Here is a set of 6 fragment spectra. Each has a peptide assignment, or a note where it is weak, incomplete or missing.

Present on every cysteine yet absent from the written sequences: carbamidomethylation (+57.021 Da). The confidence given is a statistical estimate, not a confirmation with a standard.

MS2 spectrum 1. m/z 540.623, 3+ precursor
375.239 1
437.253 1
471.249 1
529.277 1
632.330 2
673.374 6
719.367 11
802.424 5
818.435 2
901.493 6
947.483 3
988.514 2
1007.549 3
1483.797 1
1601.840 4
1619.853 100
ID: HK(hib)HIAEVSQEVTR
Confidence: 35%
Other contenders: another sequence or form 65%
Measured neutral mass: 1618.847 Da
Assignments: prec = 1619.853; y6 = 719.367; b7 = 901.493; b5 = 673.374; b6 = 802.424; y8 = 947.483; b8 = 988.514; y5 = 632.330; y7 = 818.435; b3-H2O = 471.249; y3 = 375.239

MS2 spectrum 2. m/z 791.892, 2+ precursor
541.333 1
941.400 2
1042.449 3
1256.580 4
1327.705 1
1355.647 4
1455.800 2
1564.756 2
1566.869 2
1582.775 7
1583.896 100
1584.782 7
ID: NLVK(hib)TNCDLYEK
Confidence: 40%
Other contenders: another sequence or form 60%
Measured neutral mass: 1581.769 Da
Assignments: prec = 1582.775; y10 = 1355.647; y9 = 1256.580; y8 = 1042.449; y7 = 941.400; b4 = 541.333

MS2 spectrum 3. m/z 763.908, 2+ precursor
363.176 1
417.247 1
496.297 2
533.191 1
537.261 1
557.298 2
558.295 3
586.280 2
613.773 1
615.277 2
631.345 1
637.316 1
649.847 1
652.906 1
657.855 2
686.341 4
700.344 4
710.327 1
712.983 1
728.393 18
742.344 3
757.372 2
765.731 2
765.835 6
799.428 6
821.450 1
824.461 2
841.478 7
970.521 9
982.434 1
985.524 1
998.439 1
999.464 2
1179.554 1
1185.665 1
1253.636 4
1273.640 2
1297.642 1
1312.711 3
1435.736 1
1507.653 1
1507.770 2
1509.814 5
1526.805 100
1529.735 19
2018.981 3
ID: VDGAK(hib)ELPDVLER
Confidence: 90%
Modifications: hydroxyisobutyrylation on K5; Intensity explained: 65%; Measured neutral mass: 1525.801 Da; Order not fixed by the main ion series: V1-D2, G3-K5, D9-V10, L11-R13
Assignments: prec = 1526.805; y6 = 728.393; y8 = 970.521; y7 = 841.478; b7 = 799.428; b6 = 686.341; y11 = 1312.711; b5 = 557.298; y7-NH3 = 824.461; y5 = 631.345; y3 = 417.247

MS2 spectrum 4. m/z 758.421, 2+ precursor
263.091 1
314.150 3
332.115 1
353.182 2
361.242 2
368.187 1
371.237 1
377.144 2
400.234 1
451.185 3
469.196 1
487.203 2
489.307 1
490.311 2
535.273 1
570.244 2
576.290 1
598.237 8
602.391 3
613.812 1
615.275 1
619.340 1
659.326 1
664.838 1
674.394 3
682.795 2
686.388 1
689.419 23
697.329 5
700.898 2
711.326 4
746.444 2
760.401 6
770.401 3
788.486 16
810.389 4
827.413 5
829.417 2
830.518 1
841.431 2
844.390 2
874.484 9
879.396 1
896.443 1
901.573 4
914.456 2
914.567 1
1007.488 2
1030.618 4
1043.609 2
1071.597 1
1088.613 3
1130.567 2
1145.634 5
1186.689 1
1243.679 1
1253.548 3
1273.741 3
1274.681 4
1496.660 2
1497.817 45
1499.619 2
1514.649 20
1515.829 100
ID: QLEDELVSLQK(hib)K
Confidence: 80%
Other contenders: QLEDELVSLQKK(hib) 10%
Measured neutral mass: 1514.827 Da
Assignments, assuming the first: prec = 1515.829; y5 = 689.419; y6 = 788.486; b5-NH3 = 598.237; b7 = 827.413; y9 = 1145.634; y10 = 1274.681; y7 = 901.573; b6-NH3 = 711.326; b7-NH3 = 810.389; y8 = 1030.618; y4 = 602.391; b3-H2O = 353.182; y2 = 361.242; b8 = 914.456; internal LEDE = 487.203; y3 = 489.307; b4-NH3 = 469.196; b8-H2O = 896.443

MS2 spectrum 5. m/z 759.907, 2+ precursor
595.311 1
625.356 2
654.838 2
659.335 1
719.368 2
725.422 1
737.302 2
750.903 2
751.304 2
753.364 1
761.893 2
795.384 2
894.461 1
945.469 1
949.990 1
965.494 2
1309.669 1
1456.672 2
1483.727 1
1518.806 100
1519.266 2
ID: PLEK(hib)AVEAFETAK
Confidence: 40%
Other contenders: another sequence or form 60%
Measured neutral mass: 1517.799 Da
Assignments: prec = 1518.806; b5 = 625.356; y7 = 795.384; y9 = 965.494; prec-H2O++ = 750.903; y11++ = 654.838; y8 = 894.461; y5 = 595.311

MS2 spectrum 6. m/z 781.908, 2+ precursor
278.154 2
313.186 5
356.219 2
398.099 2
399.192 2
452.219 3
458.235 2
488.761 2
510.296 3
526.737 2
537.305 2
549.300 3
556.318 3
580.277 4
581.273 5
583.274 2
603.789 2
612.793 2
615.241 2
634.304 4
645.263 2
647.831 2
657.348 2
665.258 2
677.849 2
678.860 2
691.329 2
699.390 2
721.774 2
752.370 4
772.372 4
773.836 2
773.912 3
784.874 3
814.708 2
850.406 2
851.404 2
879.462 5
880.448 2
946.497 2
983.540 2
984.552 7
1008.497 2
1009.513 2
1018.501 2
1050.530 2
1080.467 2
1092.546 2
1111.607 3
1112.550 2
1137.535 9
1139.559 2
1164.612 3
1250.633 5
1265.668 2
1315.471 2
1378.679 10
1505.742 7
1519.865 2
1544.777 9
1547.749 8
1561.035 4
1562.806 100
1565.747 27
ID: IAQLEEVK(lac)QSSMK
Confidence: 75%
Other contenders: another sequence or form 25%
Measured neutral mass: 1561.801 Da
Assignments: prec = 1562.806; y11 = 1378.679; y9 = 1137.535; b3 = 313.186; y7 = 879.462; y10 = 1250.633; y5 = 580.277; b9 = 1111.607; y4 = 452.219; b8 = 983.540; y8 = 1008.497; y2 = 278.154; b5-H2O = 537.305

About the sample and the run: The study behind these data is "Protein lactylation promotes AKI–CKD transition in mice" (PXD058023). This one is from Mus musculus. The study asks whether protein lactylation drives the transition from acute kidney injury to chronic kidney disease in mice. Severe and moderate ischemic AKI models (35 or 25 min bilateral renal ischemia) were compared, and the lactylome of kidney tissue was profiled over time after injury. Enzyme used for proteolysis: trypsin. MS/MS acquired on timsTOF Pro. Fragment m/z values are singly charged equivalents where a charge could be assigned, and as recorded otherwise.